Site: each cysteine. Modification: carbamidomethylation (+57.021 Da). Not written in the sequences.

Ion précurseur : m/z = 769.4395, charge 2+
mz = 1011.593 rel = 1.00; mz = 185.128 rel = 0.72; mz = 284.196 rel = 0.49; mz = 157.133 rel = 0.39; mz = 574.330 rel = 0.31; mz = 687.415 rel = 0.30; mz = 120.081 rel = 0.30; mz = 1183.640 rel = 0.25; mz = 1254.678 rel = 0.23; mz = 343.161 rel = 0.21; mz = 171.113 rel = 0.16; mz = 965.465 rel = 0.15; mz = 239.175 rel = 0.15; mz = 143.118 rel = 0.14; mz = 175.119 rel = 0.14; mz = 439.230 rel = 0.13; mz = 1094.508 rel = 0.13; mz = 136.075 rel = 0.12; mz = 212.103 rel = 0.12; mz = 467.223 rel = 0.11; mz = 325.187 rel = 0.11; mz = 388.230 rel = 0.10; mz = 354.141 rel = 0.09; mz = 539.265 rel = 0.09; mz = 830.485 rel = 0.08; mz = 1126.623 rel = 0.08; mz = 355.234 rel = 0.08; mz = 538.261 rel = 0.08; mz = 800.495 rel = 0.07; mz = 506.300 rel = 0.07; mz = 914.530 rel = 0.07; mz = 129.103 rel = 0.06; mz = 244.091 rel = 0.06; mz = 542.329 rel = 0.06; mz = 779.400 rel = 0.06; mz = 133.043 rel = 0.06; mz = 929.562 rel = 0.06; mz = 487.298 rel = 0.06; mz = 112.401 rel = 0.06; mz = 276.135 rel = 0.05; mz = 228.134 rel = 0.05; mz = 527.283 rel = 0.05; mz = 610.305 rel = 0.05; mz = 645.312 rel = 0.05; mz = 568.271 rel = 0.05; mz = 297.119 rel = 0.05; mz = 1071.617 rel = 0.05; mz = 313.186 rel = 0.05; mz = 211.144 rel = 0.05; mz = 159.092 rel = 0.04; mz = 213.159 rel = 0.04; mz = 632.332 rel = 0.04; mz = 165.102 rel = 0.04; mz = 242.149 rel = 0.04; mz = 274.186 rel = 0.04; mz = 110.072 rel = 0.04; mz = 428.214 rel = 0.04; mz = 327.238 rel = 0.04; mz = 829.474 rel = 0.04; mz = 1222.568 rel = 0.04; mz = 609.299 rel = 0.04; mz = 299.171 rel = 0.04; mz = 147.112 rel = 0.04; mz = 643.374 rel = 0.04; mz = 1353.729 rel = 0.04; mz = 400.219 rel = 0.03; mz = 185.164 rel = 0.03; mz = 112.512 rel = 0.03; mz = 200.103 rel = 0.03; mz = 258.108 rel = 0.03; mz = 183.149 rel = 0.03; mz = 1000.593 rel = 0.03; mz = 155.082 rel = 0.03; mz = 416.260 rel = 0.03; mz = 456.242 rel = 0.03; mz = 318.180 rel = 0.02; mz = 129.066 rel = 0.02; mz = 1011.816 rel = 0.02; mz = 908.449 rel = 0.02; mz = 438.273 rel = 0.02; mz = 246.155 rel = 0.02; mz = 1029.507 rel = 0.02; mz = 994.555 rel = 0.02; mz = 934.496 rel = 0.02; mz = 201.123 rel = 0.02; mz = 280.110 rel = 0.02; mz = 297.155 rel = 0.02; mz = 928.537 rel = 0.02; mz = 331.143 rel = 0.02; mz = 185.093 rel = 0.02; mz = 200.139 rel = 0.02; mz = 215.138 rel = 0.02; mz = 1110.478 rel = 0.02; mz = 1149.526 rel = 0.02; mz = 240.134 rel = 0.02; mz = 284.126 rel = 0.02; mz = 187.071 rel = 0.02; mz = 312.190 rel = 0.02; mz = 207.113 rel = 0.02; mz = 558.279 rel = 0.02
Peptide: ALVAGDPNIISVNVR
How sure: 0.99
Modified residues: none
Calculated monoisotopic mass: 1536.8624 Da
Precursor mass error: +1.3 ppm
Explained intensity: 63%
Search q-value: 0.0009
Precursor neutral mass: 1536.864 Da
Annotated peaks: 129.066 internal-AG, 143.118 internal-VA-CO, 157.133 a2, 171.113 internal-VA, 175.119 y1, 185.128 b2, 185.164 internal-LV-CO, 200.139 internal-NI-CO, 201.123 internal-IS, 212.103 internal-PN, 213.159 internal-LV, 228.134 internal-NI, 244.091 internal-AGD, 274.186 y2, 284.196 b3, 313.186 internal-VNV, 325.187 internal-PNI, 327.238 a4, 343.161 internal-VAGD, 355.234 b4, 388.230 y3, 400.219 internal-SVNV, 438.273 internal-PNII, 487.298 y4, 506.300 y9++, 527.283 b6, 574.330 y5, 687.415 y6, 800.495 y7, 1011.593 y9, 1126.623 y10, 1183.640 y11, 1254.678 y12

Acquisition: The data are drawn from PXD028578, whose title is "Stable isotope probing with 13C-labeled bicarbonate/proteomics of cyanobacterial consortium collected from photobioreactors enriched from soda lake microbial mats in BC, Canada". Sample conditions: organism: cyanobacterial consortium (Candidatus Phormidium alkaliphilum with heterotrophic bacteria); material: cell pellet; treatment: 13C-bicarbonate (2% 13C); setting: stirred photobioreactor, 16:8 h light:dark. Protease: trypsin. Instrument: Q Exactive; fragmentation: HCD.